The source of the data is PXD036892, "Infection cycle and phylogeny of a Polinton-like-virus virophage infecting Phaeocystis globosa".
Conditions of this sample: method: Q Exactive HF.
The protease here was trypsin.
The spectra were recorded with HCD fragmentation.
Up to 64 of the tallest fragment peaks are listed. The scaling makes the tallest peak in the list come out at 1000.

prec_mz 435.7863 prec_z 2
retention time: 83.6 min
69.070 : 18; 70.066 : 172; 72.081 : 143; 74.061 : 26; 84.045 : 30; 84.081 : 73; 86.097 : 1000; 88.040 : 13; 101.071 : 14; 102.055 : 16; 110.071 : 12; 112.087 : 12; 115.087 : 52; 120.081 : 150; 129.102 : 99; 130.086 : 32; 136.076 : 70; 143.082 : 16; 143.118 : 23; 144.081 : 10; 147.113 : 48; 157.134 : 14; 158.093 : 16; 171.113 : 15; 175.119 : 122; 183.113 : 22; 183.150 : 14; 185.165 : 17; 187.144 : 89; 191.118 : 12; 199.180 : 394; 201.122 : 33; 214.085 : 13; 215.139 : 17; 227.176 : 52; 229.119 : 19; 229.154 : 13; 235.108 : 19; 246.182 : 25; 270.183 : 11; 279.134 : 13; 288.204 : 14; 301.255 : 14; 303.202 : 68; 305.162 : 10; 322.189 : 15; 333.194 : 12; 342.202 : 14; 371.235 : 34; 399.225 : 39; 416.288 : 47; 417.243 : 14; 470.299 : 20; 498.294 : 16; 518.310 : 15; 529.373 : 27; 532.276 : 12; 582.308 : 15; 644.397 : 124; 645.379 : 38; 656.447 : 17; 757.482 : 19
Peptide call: LIN[+0.9840]LLGVK
How sure: high
Mass error: -0.6 ppm
Explained intensity: 65%
Bond coverage: 7 of 7
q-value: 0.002
Source protein: Tr-type G domain-containing protein (PANT1444_LOCUS10410, A0A7S0ELL7)
Location: 147-154
Observed mass: 869.558 Da
Interpreted peaks:
69.070 : 18 (?); 70.066 : 172 (?); 72.081 : 143 (imm V); 74.061 : 26 (?); 84.045 : 30 (?); 84.081 : 73 (imm K-NH3); 86.097 : 1000 (imm L/I); 88.040 : 13 (?); 101.071 : 14 (?); 102.055 : 16 (?); 110.071 : 12 (?); 112.087 : 12 (?); 115.087 : 52 (?); 120.081 : 150 (?); 129.102 : 99 (y1-H2O); 130.086 : 32 (y1-NH3); 136.076 : 70 (?); 143.082 : 16 (?); 143.118 : 23 (internal-LG-CO); 144.081 : 10 (?); 147.113 : 48 (y1); 157.134 : 14 (?); 158.093 : 16 (?); 171.113 : 15 (internal-LG); 175.119 : 122 (?); 183.113 : 22 (?); 183.150 : 14 (?); 185.165 : 17 (?); 187.144 : 89 (?); 191.118 : 12 (?); 199.180 : 394 (a2); 201.122 : 33 (internal-IN[+0.9840]-CO); 214.085 : 13 (?); 215.139 : 17 (?); 227.176 : 52 (b2); 229.119 : 19 (internal-IN[+0.9840]); 229.154 : 13 (y2-NH3); 235.108 : 19 (?); 246.182 : 25 (y2); 270.183 : 11 (internal-LGV); 279.134 : 13 (?); 288.204 : 14 (?); 301.255 : 14 (?); 303.202 : 68 (y3); 305.162 : 10 (?); 322.189 : 15 (?); 333.194 : 12 (?); 342.202 : 14 (b3); 371.235 : 34 (?); 399.225 : 39 (internal-N[+0.9840]LLG); 416.288 : 47 (y4); 417.243 : 14 (?); 470.299 : 20 (?); 498.294 : 16 (?); 518.310 : 15 (?); 529.373 : 27 (y5); 532.276 : 12 (?); 582.308 : 15 (?); 644.397 : 124 (y6); 645.379 : 38 (?); 656.447 : 17 (?); 757.482 : 19 (y7)